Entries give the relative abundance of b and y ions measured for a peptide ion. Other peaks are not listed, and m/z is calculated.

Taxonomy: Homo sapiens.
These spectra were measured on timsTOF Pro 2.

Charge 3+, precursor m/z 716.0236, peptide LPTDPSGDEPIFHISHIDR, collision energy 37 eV
682.359(100%) [y11^2]|627.321(75%) [y5]|611.304(71%) [b6]|512.770(68%) [y8^2]|860.426(66%) [y15^2]
968.463(65%) [y17^2]|1024.532(58%) [y8]|740.405(55%) [y6]|917.940(49%) [y16^2]|1016.990(49%) [y18^2]
427.219(46%) [b4]|811.900(44%) [y14^2]|1009.447(44%) [b10]|877.464(42%) [y7]|1122.531(37%) [b11]
768.384(37%) [y13^2]

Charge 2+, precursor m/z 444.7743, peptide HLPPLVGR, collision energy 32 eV
638.398(100%) [y6]|541.346(52%) [y5]|751.482(35%) [y7]|331.209(27%) [y3]|444.293(26%) [y4]
251.150(20%) [b2]|558.340(4%) [b5]

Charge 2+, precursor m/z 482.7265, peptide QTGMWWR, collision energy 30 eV
735.340(100%) [y5]|547.278(98%) [y3]|361.198(78%) [y2]|678.318(70%) [y4]|836.387(64%) [y6]

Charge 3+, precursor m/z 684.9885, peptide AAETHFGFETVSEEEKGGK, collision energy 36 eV
532.267(100%) [y10^2]|863.411(96%) [y8]|510.231(90%) [b5]|595.777(77%) [b11^2]|657.299(74%) [b6]
647.336(71%) [y6]|991.461(63%) [y18^2]|432.209(60%) [y8^2]|261.156(56%) [y3]|639.293(48%) [b12^2]
1063.527(44%) [y10]|431.198(41%) [b8^2]|776.378(41%) [y7]|891.421(41%) [y16^2]|670.322(39%) [y12^2]
953.926(38%) [b18^2]|389.251(37%) [y4]|495.719(36%) [b9^2]|546.243(36%) [b10^2]|861.389(35%) [b8]
1664.708(35%) [b15]|955.942(34%) [y17^2]|714.321(31%) [b7]|840.897(27%) [y15^2]|518.293(26%) [y5]
962.479(23%) [y9]|1091.479(21%) [b10]|596.788(17%) [y11^2]|272.124(14%) [b3]|1396.659(14%) [y13]
990.432(12%) [b9]|1190.548(5%) [b11]

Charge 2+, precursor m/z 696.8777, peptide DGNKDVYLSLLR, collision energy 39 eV
764.466(100%) [y6]|601.403(62%) [y5]|863.535(59%) [y7]|488.319(49%) [y4]|978.562(49%) [y8]
530.221(42%) [b5]|629.289(14%) [b6]